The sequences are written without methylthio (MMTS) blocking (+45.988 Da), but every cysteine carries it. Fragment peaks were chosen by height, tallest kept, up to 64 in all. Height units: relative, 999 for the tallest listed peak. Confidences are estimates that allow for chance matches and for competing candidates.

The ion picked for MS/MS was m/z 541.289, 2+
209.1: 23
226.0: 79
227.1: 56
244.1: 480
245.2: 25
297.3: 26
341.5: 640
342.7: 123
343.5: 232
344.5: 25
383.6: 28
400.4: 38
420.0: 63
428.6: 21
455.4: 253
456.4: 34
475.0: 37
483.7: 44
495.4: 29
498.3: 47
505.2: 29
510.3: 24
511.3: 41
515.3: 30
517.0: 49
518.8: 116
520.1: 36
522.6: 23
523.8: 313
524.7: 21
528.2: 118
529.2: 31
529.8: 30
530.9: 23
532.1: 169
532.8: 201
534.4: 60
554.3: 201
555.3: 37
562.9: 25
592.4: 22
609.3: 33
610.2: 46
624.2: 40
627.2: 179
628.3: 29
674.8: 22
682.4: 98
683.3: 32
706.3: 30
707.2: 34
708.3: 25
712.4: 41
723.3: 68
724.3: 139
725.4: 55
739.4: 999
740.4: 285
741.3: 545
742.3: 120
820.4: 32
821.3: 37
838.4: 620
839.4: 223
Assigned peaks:
- 244.1: y2
- 455.4: y4
- 554.3: y5
- 682.4: y6
- 341.5: y6^2
- 739.4: y7
- 838.4: y8
- 528.2: b5
- 627.2: b6
- 741.3: b7
- 609.3: b6-18
- 610.2: b6-17
- 723.3: b7-18
- 724.3: b7-17
- 820.4: b8-18
- 821.3: b8-17
- 532.1: prec-18^2
- 456.4: y4 isotope
- 529.2: b5 isotope
- 555.3: y5 isotope
- 628.3: b6 isotope
- 683.3: y6 isotope
- 725.4: b7-17 isotope
- 740.4: y7 isotope
- 742.3: b7 isotope
- 839.4: y8 isotope
Best candidate: DQVGQVNPPK
Reliability: 0.90
Next best: n/a
Theoretical neutral mass: 1080.5564 Da
Explained intensity: 72%
Bonds covered: 7 of 9
Taxon: Bemisia tabaci
Observed mass: 1080.563 Da

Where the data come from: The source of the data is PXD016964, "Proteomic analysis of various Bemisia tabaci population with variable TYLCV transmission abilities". The biological source of the sample is Bemisia tabaci. Sample details: material: whole adult insects; medium: cotton seedlings. The proteins underwent trypsin digestion. Instrument = LTQ Orbitrap Velos. Expect fragment mass errors of up to 0.5 m/z.